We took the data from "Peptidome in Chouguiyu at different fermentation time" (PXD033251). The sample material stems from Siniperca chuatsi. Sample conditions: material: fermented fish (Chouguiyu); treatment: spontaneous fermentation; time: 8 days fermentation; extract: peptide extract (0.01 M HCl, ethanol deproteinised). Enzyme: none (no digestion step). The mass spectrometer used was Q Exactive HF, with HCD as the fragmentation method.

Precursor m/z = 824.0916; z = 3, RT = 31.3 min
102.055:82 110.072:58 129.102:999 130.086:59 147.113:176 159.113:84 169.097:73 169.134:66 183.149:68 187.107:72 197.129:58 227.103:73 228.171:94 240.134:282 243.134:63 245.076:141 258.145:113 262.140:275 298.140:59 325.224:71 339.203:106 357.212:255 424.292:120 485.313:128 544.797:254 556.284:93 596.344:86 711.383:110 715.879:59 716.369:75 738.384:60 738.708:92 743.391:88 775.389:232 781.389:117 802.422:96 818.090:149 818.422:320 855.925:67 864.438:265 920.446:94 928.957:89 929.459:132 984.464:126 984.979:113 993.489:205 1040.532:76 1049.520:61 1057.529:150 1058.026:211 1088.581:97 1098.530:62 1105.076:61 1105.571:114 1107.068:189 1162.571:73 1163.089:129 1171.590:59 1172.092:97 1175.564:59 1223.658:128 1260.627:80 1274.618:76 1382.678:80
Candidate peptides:
1. KEVKEEPAEAVGDWRKNIEDK | 99%
Modified residues: none
Precursor error: +1.2 ppm
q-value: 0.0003
Source protein: Troponin I (B9VJM2)
Position in protein: 141-161
Precursor neutral mass: 2469.253 Da
Peak assignments:
- imm. E, 102.055
- y1-H2O, 129.102
- y1-NH3, 130.086
- y1, 147.113
- internal PA, 169.097
- internal EP, 227.103
- internal VK, 228.171
- b2-H2O, 240.134
- internal IE, 243.134
- internal ED, 245.076
- b2, 258.145
- y2, 262.140
- internal EPA, 298.140
- b3-H2O, 339.203
- b3, 357.212
- b4, 485.313
- y8++, 544.797
- b10++, 556.284
- b5-H2O, 596.344
- y12++, 715.879
- b6, 743.391
- y20+++, 781.389
- precursor-H2O+++, 818.090
- precursor-NH3+++, 818.422
- y15-NH3++, 855.925
- y15++, 864.438
- y16-NH3++, 920.446
- y16++, 928.957
- y16++ 13C, 929.459
- y17-H2O++, 984.464
- y17-NH3++, 984.979
- y17++, 993.489
- b9, 1040.532
- y18++, 1057.529
- y18++ 13C, 1058.026
- y8, 1088.581
- y19-NH3++, 1098.530
- b19++, 1105.076
- b19++ 13C, 1105.571
- y19++, 1107.068
- b20++, 1162.571
- y20-NH3++, 1163.089
- y20++, 1171.590
- y20++ 13C, 1172.092
- y10, 1260.627
- b13, 1382.678